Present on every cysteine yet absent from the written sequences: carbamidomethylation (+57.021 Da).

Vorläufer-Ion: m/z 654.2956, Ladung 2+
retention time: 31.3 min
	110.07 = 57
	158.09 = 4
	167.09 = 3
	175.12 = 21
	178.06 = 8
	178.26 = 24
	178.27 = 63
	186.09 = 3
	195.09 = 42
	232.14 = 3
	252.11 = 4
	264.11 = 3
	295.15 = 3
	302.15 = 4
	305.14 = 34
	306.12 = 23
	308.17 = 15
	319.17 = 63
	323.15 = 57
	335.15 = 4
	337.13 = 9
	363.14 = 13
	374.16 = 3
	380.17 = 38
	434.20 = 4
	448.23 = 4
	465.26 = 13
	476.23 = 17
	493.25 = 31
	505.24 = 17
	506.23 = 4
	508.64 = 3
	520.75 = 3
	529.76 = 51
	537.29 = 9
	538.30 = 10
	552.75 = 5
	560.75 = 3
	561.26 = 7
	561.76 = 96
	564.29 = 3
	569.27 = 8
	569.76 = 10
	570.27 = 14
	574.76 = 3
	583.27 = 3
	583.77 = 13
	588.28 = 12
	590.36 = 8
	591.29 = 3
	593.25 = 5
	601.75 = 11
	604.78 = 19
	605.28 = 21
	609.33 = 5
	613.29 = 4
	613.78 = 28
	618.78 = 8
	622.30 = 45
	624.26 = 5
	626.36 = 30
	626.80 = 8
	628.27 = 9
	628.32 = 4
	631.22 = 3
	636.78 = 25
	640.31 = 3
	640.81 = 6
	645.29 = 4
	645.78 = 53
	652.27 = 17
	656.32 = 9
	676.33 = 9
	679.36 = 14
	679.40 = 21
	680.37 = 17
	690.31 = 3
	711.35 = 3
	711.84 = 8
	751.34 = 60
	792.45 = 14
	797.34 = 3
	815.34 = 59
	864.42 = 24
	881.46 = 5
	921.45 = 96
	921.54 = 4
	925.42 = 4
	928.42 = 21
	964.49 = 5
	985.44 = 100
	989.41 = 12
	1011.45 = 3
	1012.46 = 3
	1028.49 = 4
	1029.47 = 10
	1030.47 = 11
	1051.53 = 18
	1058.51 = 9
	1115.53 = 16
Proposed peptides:
1. ANHGIYM(+15.99)ADSGR (0.99)
Formula: C53H82N18O19S; Calculated monoisotopic mass: 1306.5724 Da; Backbone bonds with an ion: 11 of 11; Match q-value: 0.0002; From protein: Probable aspartate aminotransferase protein (RHE_PF00273, Q2JZ23); Protein positions: 361-372; Organism: Rhizobium etli; Measured neutral mass: 1306.577 Da
Fragment ions: {"985.44": "y9", "921.45": "y9-64", "561.76": "y10^2+", "319.17": "y3", "751.34": "y7-64", "815.34": "y7", "110.07": "imm H", "323.15": "b3", "645.78": "prec-17^2+", "529.76": "y10-64^2+", "622.30": "prec-64^2+", "195.09": "HG internal", "380.17": "b4", "305.14": "b3-18", "493.25": "b5", "864.42": "y8-64", "306.12": "b3-17", "928.42": "y8", "175.12": "y1", "652.27": "y6", "476.23": "b5-17", "505.24": "y5", "308.17": "HGI internal", "363.14": "b4-17", "465.26": "a5", "588.28": "y6-64", "989.41": "b9", "1058.51": "y10-64", "656.32": "b6", "618.78": "y11^2+", "552.75": "y10-18^2+", "158.09": "a2", "645.29": "prec-18^2+", "302.15": "y3-17", "628.32": "a6", "925.42": "b9-64", "252.11": "NH internal", "434.20": "y4", "167.09": "HG-28 internal", "232.14": "y2", "295.15": "a3", "186.09": "b2"}

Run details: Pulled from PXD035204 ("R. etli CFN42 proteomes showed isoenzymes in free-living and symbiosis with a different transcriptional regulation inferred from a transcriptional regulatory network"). Material from Rhizobium etli CFN 42 was analysed. The sample: strain: CFN42; material: bacteroids from root nodules; setting: symbiosis with Phaseolus vulgaris; time: 18 days post-inoculation. The peptides come from proteins digested with trypsin. Mass spectrometer LTQ, fragmentation HCD.